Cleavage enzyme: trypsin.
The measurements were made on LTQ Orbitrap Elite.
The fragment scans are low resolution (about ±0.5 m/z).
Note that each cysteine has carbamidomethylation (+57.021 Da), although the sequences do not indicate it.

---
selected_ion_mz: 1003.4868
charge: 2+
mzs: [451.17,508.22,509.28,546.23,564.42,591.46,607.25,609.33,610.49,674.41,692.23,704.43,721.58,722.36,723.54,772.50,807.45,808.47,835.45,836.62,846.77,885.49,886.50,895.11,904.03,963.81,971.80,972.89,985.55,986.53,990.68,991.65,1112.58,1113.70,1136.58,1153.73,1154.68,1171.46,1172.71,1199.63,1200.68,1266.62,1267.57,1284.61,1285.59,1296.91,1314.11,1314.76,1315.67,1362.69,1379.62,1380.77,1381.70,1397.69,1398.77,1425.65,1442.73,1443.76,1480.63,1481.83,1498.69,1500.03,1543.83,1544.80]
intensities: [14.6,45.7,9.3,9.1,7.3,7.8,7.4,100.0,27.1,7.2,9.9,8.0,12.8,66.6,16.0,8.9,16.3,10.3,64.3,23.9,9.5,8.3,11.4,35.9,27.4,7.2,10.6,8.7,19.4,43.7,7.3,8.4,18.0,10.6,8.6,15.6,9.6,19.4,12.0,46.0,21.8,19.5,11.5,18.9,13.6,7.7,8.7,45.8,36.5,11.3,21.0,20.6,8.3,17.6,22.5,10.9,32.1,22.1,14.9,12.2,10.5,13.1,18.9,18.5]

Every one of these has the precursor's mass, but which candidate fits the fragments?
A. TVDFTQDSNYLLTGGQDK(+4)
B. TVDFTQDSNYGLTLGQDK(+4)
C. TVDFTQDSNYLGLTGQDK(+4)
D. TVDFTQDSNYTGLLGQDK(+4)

Option A. Looking at matched b and y ions, we get 19 for A, 13 for B, 15 for C and 13 for D.

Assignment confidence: confident, 99%
Annotation: 451.17 = y4+ | 508.22 = y5+ | 509.28 = y5+ isotope | 546.23 = b5-H2O+ | 564.42 = b5+ | 609.33 = y6+ | 610.49 = y6+ isotope | 674.41 = b6-H2O+ | 692.23 = b6+ | 704.43 = y7-H2O+ | 722.36 = y7+ | 723.54 = y7+ isotope | 772.50 = y14++ | 807.45 = b7+ | 808.47 = b7+ isotope | 835.45 = y8+ | 836.62 = y8+ isotope | 1112.58 = y10+ | 1113.70 = y10+ isotope | 1171.46 = b10+ | 1199.63 = y11+ | 1200.68 = y11+ isotope | 1266.62 = b11-H2O+ | 1284.61 = b11+ | 1285.59 = b11+ isotope | 1314.76 = y12+ | 1315.67 = y12+ isotope | 1379.62 = b12-H2O+ | 1380.77 = b12-H2O+ isotope | 1397.69 = b12+ | 1425.65 = y13-NH3+ | 1442.73 = y13+ | 1443.76 = y13+ isotope | 1480.63 = b13-H2O+ | 1498.69 = b13+ | 1543.83 = y14+ | 1544.80 = y14+ isotope